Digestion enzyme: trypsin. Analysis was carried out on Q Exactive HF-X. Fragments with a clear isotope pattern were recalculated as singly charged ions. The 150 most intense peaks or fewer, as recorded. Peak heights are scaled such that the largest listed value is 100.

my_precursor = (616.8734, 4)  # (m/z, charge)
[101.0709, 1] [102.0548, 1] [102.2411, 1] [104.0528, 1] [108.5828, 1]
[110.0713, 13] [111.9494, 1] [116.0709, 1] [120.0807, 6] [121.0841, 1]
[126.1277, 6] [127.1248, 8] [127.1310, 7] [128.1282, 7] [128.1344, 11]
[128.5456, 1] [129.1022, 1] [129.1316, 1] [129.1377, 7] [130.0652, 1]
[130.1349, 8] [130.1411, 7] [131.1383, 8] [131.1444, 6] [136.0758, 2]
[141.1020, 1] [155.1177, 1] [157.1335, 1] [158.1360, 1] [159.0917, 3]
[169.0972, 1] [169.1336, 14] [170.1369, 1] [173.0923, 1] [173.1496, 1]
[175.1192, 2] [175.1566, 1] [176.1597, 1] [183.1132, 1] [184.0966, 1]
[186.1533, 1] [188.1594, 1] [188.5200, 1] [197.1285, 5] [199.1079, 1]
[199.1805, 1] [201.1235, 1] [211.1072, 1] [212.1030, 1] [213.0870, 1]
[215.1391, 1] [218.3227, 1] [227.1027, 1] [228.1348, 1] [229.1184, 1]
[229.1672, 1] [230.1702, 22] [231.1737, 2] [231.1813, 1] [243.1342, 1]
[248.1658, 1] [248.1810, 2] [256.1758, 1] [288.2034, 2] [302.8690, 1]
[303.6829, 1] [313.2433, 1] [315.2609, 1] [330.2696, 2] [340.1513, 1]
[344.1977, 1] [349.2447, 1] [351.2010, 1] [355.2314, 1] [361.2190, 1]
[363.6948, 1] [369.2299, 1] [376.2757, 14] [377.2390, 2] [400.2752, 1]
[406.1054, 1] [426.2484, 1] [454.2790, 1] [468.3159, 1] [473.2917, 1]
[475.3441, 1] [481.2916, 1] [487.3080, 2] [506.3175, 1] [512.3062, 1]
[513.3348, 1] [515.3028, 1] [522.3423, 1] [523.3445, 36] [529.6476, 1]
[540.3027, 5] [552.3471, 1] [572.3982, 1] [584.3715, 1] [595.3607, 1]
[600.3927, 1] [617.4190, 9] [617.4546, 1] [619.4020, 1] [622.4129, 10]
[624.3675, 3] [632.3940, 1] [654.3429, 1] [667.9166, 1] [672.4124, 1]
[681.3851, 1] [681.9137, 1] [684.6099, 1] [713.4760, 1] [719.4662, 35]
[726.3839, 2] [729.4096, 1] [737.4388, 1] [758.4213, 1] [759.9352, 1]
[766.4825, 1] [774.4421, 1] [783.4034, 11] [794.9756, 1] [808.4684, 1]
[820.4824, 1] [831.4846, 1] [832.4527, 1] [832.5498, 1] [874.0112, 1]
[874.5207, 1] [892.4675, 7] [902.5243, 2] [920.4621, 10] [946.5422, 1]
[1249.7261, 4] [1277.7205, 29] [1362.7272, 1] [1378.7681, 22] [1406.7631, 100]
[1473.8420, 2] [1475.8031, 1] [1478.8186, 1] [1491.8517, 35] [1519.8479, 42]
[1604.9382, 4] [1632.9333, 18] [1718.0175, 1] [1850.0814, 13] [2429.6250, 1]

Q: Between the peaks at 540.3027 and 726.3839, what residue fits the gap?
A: Subtraction gives 186.0812, which matches the residue mass of tryptophan (W) (186.0793).

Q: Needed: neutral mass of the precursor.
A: By the relation M = (m/z − 1.00728) × 4, M is 2463.464 Da.

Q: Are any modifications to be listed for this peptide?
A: Modified: yes (a TMT 6/10/11-plex tag on the N-terminus, a TMT 6/10/11-plex tag on K6 and a TMT 6/10/11-plex tag on K14).

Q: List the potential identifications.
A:
* [+229.1629]-FYWGHK[+229.1629]EILIPVFK[+229.1629]: near certain, 99%

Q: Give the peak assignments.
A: 376.28 = y1; 523.34 = y2; 622.41 = y3; 719.47 = y4; 832.55 = y5; 377.24 = b1; 540.30 = b2; 726.38 = b3; 783.40 = b4; 920.46 = b5; 1277.72 = b6; 1406.76 = b7; 1519.85 = b8; 1632.93 = b9; 506.32 = y2-NH3; 349.24 = a1; 512.31 = a2; 892.47 = a5; 1249.73 = a6; 1378.77 = a7; 1491.85 = a8; 1604.94 = a9; 169.13 = int(PV-CO); 197.13 = int(PV); 215.14 = int(EI-CO); 243.13 = int(EI); 344.20 = int(PVF); 487.31 = int(K[+229.1629]E); 552.35 = int(GHK[+229.1629]); 600.39 = int(K[+229.1629]EI); 624.37 = int(HK[+229.1629]E); 681.39 = int(GHK[+229.1629]E); 713.48 = int(K[+229.1629]EIL); 102.05 = imm E; 110.07 = imm H; 120.08 = imm F; 136.08 = imm Y; 159.09 = imm W; 230.17 = tag ion; 126.13 = reporter ion; 127.12 = reporter ion; 127.13 = reporter ion; 128.13 = reporter ion; 128.13 = reporter ion; 129.13 = reporter ion; 129.14 = reporter ion; 130.13 = reporter ion; 130.14 = reporter ion; 131.14 = reporter ion; 131.14 = reporter ion; 121.08 = imm F 13C; 170.14 = int(PV-CO) 13C; 231.17 = tag ion 13C

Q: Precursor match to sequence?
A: Calculated m/z: 616.8736; error: -0.2 ppm.

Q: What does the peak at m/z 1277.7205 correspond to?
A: The ion b6 accounts for m/z 1277.7205: the first 6 residues (FYWGHK), charge 1+.

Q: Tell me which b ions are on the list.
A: b1, b2, b3, b4, b5, b6, b7, b8 and b9.

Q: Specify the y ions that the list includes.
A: y1, y2, y3, y4 and y5.